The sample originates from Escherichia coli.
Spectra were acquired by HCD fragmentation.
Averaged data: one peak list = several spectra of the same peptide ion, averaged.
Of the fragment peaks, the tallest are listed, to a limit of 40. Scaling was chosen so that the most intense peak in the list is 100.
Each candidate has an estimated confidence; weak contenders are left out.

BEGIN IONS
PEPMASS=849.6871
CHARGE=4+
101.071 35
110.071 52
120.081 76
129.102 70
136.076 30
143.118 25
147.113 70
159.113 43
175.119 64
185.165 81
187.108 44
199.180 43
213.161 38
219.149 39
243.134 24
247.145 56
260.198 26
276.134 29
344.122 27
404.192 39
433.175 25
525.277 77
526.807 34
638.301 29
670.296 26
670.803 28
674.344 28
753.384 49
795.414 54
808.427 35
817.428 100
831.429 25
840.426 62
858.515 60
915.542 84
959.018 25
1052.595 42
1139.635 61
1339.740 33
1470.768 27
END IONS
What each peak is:
y1	147.113
y5	525.277
y8	840.426
y14	1470.768
b2	213.161
y1-H2O	129.102
y16-NH3(2+)	831.429
a2	185.165
NDN internal	344.122
imm(Q)	101.071
imm(H)	110.071
imm(F)	120.081
Likeliest peptide: VINDNFGIIEGLMTTVHATTATQKTVDGPSHK
Chance of being right: 60%
Alternative assignments: something unlisted (confidence 40%)